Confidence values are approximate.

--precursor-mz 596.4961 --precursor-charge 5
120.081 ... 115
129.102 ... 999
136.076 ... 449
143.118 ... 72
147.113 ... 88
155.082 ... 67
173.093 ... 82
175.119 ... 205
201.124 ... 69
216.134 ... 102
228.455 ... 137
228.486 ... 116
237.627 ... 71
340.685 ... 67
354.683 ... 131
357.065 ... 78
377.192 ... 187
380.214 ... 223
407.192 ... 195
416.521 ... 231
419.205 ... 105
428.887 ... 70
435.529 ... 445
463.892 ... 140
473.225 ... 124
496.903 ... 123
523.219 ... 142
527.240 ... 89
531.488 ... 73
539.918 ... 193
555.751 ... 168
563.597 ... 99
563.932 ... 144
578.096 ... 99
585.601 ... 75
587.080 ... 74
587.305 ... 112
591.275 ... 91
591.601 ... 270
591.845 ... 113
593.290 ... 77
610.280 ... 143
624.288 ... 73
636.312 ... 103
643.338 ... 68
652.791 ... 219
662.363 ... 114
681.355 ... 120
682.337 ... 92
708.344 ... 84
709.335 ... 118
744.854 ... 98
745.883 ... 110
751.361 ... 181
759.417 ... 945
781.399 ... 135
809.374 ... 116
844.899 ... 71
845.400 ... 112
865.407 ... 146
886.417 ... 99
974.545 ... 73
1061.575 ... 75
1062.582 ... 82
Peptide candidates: {"RYGPPHETDGHGLAEATQSSKPGSVMLR": "99%"}
Chemical formula: C126H200N40O42S; Share of listed intensity explained: 57%; Bonds covered: 17 of 27; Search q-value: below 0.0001; From protein: Transcription factor 20 (TCF20, Q9UGU0); Precursor neutral mass: 2977.444 Da; Order not shown by the fragments: R1-G3, P5-H6, T8-D9, T17-Q18, S20-K21, G23-L27
Interpreted peaks:
120.081 ... 115 (none)
129.102 ... 999 (none)
136.076 ... 449 (Y immonium)
143.118 ... 72 (none)
147.113 ... 88 (none)
155.082 ... 67 (internal GP)
173.093 ... 82 (internal AT)
175.119 ... 205 (y1)
201.124 ... 69 (none)
216.134 ... 102 (internal SK)
228.455 ... 137 (none)
228.486 ... 116 (none)
237.627 ... 71 (b4^2)
340.685 ... 67 (none)
354.683 ... 131 (b6^2)
357.065 ... 78 (none)
377.192 ... 187 (b3)
380.214 ... 223 (y7^2)
407.192 ... 195 (none)
416.521 ... 231 (b11^3)
419.205 ... 105 (b7^2)
428.887 ... 70 (none)
435.529 ... 445 (b12^3)
463.892 ... 140 (none)
473.225 ... 124 (b13^3)
496.903 ... 123 (b14^3)
523.219 ... 142 (none)
527.240 ... 89 (b9^2)
531.488 ... 73 (none)
539.918 ... 193 (b15^3)
555.751 ... 168 (b10^2)
563.597 ... 99 (b16^3)
563.932 ... 144 (b16^3 isotope)
578.096 ... 99 (none)
585.601 ... 75 (none)
587.080 ... 74 (none)
587.305 ... 112 (none)
591.275 ... 91 (none)
591.601 ... 270 (none)
591.845 ... 113 (none)
593.290 ... 77 (none)
610.280 ... 143 (none)
624.288 ... 73 (b11^2)
636.312 ... 103 (none)
643.338 ... 68 (none)
652.791 ... 219 (b12^2)
662.363 ... 114 (y6)
681.355 ... 120 (none)
682.337 ... 92 (none)
708.344 ... 84 (none)
709.335 ... 118 (b13^2)
744.854 ... 98 (b14^2)
745.883 ... 110 (y14^2)
751.361 ... 181 (none)
759.417 ... 945 (y7)
781.399 ... 135 (y15^2)
809.374 ... 116 (b15^2)
844.899 ... 71 (b16^2)
845.400 ... 112 (b16^2 isotope)
865.407 ... 146 (none)
886.417 ... 99 (b17-H2O^2)
974.545 ... 73 (y9)
1061.575 ... 75 (y10)
1062.582 ... 82 (y10 isotope)

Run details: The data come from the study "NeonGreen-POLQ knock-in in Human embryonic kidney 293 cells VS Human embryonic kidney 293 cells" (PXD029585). The sample comes from Homo sapiens. The sample: strain: HEK-293T; material: nuclear extract; extract: mNeonGreen-Trap immunoprecipitation. The protease here was trypsin. The instrument was Orbitrap Exploris 480, and the fragmentation method was HCD.